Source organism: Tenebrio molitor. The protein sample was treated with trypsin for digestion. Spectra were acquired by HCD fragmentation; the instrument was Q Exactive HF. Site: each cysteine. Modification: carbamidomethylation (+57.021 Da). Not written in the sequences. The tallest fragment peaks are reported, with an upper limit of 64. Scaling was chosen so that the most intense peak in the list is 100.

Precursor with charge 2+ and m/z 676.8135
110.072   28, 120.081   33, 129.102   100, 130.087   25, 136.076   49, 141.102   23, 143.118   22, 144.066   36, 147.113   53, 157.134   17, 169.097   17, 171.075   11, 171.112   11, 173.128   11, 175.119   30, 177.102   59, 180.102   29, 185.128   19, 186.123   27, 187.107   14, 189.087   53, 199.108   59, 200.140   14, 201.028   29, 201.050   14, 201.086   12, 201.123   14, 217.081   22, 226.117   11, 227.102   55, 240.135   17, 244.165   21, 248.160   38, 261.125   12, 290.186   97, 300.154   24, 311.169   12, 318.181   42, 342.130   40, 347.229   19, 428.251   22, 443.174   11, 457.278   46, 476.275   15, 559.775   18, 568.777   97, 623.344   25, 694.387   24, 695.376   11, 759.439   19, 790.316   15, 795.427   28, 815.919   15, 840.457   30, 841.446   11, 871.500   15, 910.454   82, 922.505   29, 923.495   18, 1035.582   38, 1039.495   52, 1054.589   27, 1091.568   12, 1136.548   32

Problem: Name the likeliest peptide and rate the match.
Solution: DTPEDTAFEVTK (prob. 99%)

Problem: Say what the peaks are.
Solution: imm. F 120.081, y1-H2O 129.102, y1-NH3 130.087, y1 147.113, a2 189.087, b2 217.081, y2 248.160, int. PED 342.130, y3 347.229, b4 443.174, y4 476.275, y10-H2O^2 559.775, y10^2 568.777, y5 623.344, y6 694.387, y7 795.427, y8 910.454, y9 1039.495, y10 1136.548